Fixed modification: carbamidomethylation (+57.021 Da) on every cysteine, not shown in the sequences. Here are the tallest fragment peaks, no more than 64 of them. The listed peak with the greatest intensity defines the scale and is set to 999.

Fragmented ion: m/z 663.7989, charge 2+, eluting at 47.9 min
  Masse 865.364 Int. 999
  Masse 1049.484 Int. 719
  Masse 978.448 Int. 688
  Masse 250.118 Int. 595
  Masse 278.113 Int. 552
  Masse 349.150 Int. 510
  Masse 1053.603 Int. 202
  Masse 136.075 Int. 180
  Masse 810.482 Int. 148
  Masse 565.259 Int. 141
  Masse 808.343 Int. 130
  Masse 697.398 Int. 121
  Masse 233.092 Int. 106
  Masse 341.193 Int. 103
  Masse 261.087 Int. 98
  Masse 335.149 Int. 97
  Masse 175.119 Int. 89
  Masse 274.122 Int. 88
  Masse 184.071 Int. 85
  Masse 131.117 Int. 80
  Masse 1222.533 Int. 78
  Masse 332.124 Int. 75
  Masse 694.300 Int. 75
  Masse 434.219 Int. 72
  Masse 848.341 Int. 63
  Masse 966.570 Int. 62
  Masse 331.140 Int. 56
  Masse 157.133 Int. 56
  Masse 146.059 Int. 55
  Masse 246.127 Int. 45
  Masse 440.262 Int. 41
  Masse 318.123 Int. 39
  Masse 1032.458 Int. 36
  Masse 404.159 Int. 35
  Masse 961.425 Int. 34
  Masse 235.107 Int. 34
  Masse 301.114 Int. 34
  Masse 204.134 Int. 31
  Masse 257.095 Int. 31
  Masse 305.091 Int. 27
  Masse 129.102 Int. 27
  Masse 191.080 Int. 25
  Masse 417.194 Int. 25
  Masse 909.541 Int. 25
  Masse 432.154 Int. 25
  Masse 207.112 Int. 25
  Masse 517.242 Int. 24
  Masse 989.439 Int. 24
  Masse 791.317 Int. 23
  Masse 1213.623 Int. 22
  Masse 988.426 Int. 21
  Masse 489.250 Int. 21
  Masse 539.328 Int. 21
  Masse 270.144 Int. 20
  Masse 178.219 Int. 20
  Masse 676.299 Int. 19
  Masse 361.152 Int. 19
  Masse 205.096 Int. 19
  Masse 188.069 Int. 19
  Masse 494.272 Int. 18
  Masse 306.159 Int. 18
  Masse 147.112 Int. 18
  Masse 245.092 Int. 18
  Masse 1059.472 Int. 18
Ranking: {"NYALGNEMVCR": "99%"}
Modifications: only the fixed ones
Elemental formula: C54H87N17O18S2
Explained intensity: 75%
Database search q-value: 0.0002
Protein: RPE-retinal G protein-coupled receptor (RGR, P47804)
Species: Homo sapiens
Marked peaks:
  Masse 865.364 Int. 999 y7
  Masse 1049.484 Int. 719 y9
  Masse 978.448 Int. 688 y8
  Masse 250.118 Int. 595 a2
  Masse 278.113 Int. 552 b2
  Masse 349.150 Int. 510 b3
  Masse 1053.603 Int. 202 unknown
  Masse 136.075 Int. 180 imm(Y)
  Masse 810.482 Int. 148 unknown
  Masse 565.259 Int. 141 y4
  Masse 808.343 Int. 130 y6
  Masse 697.398 Int. 121 unknown
  Masse 233.092 Int. 106 unknown
  Masse 341.193 Int. 103 unknown
  Masse 261.087 Int. 98 b2-NH3
  Masse 335.149 Int. 97 y2
  Masse 175.119 Int. 89 y1
  Masse 274.122 Int. 88 unknown
  Masse 184.071 Int. 85 unknown
  Masse 131.117 Int. 80 unknown
  Masse 1222.533 Int. 78 unknown
  Masse 332.124 Int. 75 b3-NH3
  Masse 694.300 Int. 75 y5
  Masse 434.219 Int. 72 y3
  Masse 848.341 Int. 63 y7-NH3
  Masse 966.570 Int. 62 unknown
  Masse 331.140 Int. 56 b3-H2O
  Masse 157.133 Int. 56 unknown
  Masse 146.059 Int. 55 unknown
  Masse 246.127 Int. 45 unknown
  Masse 440.262 Int. 41 unknown
  Masse 318.123 Int. 39 y2-NH3
  Masse 1032.458 Int. 36 y9-NH3
  Masse 404.159 Int. 35 unknown
  Masse 961.425 Int. 34 y8-NH3
  Masse 235.107 Int. 34 YA internal
  Masse 301.114 Int. 34 GNE internal
  Masse 204.134 Int. 31 unknown
  Masse 257.095 Int. 31 unknown
  Masse 305.091 Int. 27 unknown
  Masse 129.102 Int. 27 unknown
  Masse 191.080 Int. 25 unknown
  Masse 417.194 Int. 25 y3-NH3
  Masse 909.541 Int. 25 unknown
  Masse 432.154 Int. 25 GNEM internal
  Masse 207.112 Int. 25 YA-CO internal
  Masse 517.242 Int. 24 unknown
  Masse 989.439 Int. 24 unknown
  Masse 791.317 Int. 23 y6-NH3
  Masse 1213.623 Int. 22 unknown
  Masse 988.426 Int. 21 unknown
  Masse 489.250 Int. 21 unknown
  Masse 539.328 Int. 21 unknown
  Masse 270.144 Int. 20 unknown
  Masse 178.219 Int. 20 unknown
  Masse 676.299 Int. 19 unknown
  Masse 361.152 Int. 19 unknown
  Masse 205.096 Int. 19 unknown
  Masse 188.069 Int. 19 unknown
  Masse 494.272 Int. 18 unknown
  Masse 306.159 Int. 18 unknown
  Masse 147.112 Int. 18 unknown
  Masse 245.092 Int. 18 unknown
  Masse 1059.472 Int. 18 unknown

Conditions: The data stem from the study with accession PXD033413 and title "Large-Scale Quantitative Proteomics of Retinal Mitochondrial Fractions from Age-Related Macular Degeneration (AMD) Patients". This one is from Homo sapiens. Sample conditions: material: retinal pigment epithelium, organelle-enriched fraction; clinical group: early AMD (Minnesota Grading System stage 2). For digestion, trypsin was used. Mass spectrometer: Orbitrap Fusion Lumos.